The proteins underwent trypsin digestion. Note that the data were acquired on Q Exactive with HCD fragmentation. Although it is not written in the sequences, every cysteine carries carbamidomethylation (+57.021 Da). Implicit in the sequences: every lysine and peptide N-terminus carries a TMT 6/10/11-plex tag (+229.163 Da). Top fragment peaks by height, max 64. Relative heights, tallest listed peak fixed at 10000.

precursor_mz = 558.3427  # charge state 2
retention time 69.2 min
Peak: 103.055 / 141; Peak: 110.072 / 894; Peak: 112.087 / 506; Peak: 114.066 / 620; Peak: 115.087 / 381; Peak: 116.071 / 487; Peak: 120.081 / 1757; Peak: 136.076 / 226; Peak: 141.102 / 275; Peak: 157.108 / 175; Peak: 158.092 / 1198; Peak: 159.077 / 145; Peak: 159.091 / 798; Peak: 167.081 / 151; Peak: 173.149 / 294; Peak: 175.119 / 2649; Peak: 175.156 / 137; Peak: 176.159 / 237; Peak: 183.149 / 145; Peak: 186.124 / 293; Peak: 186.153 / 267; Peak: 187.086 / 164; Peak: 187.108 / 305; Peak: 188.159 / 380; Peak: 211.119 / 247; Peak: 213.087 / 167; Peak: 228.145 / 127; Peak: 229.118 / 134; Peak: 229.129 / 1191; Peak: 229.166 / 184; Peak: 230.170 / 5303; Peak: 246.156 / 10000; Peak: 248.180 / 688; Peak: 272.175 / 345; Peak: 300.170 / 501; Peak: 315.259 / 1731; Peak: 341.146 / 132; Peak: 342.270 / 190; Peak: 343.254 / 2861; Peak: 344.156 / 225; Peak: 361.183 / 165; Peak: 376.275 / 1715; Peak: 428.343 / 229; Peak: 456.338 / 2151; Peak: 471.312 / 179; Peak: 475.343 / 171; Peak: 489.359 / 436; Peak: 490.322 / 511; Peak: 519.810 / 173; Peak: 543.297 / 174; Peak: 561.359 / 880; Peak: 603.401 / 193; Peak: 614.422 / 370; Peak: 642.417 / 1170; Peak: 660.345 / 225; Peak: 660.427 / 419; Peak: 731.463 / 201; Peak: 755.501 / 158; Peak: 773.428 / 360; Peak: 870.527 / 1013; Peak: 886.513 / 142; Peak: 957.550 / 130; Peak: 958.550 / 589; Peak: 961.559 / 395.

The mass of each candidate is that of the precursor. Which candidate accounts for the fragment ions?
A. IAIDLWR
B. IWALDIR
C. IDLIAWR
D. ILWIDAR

D, that is, ILWIDAR. A count of matched b and y ions gives 4 for A, 3 for B, 4 for C and 10 for D.

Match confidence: confident
Identified fragments: 112.087 (imm R-NH3), 157.108 (y1-H2O), 158.092 (y1-NH3), 159.091 (imm W), 175.119 (y1), 228.145 (y2-H2O), 229.118 (internal ID), 229.129 (y2-NH3), 230.170 (intact tag), 246.156 (y2), 272.175 (internal LW-CO), 300.170 (internal LW), 315.259 (a1), 343.254 (b1), 344.156 (y3-NH3), 361.183 (y3), 428.343 (a2), 456.338 (b2), 614.422 (a3), 642.417 (b3), 660.345 (y5), 755.501 (b4), 773.428 (y6), 870.527 (b5)